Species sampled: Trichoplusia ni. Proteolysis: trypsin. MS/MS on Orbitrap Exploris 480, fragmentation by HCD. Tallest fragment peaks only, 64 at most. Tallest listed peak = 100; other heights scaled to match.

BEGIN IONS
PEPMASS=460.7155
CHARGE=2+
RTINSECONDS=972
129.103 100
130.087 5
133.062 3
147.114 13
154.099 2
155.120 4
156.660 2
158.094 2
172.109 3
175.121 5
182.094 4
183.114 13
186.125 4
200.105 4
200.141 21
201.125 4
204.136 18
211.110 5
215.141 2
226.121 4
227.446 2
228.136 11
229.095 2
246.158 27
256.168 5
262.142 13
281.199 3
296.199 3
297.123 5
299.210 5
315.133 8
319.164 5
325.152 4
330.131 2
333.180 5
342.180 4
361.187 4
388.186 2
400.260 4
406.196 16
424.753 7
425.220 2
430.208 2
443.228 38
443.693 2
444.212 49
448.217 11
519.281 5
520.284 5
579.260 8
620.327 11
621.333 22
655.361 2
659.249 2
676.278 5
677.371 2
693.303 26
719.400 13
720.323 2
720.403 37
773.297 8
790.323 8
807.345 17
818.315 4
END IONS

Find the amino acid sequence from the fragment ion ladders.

Precursor m/z 460.7155, charge 2+, neutral mass 919.416 Da.

y ions read from the C-terminal end; the starting point is water plus a proton (19.018):
y1 175.121: +156.103 = R
y2 246.158: +71.037 = A
y3 361.187: +115.029 = D
y4 448.217: +87.030 = S
y5 579.260: +131.043 = M
y6 693.303: +114.043 = N
y7 807.345: +114.042 = N
Whole peptide (MH+) minus the last y ion: 113.08 = L/I

We read the b series from the N-terminus, starting from a proton (1.007):
b2 228.136: +227.129 = a gap, perhaps A + R, or L/I + N, or Q + V
b3 342.180: +114.044 = N

The matching peptide is LNNMSDAR; 919.418 Da is its calculated mass. The steps do not tell L from I, so the letters chosen there are not shown by the ladders.

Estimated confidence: confident, 99%
Peak labels:
| m/z | ion |
|---|---|
| 158.094 | y1-NH3 |
| 175.121 | y1 |
| 200.141 | a2 |
| 211.110 | b2-NH3 |
| 228.136 | b2 |
| 246.158 | y2 |
| 325.152 | b3-NH3 |
| 342.180 | b3 |
| 361.187 | y3 |
| 430.208 | y4-H2O |
| 448.217 | y4 |
| 579.260 | y5 |
| 676.278 | y6-NH3 |
| 693.303 | y6 |
| 790.323 | y7-NH3 |
| 807.345 | y7 |